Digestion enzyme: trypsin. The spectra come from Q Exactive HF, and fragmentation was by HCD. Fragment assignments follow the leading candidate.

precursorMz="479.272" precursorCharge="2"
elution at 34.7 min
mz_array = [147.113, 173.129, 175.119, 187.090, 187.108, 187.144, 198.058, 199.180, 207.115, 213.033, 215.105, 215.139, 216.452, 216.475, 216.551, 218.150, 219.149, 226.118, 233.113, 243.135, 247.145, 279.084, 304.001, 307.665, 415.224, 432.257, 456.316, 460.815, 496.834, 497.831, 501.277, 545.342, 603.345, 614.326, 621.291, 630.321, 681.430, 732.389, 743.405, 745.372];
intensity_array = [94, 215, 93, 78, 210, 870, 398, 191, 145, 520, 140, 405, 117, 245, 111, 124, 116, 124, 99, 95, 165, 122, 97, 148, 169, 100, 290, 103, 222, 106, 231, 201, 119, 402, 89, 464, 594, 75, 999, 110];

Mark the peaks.
y1 +R = 175.12 | y4 +QTP = 501.28 | y5 +E = 630.32 | y6 +L = 743.41 | b2 +TL = 215.14 | a2 = 187.14

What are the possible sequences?
TLLEQTPR - near certain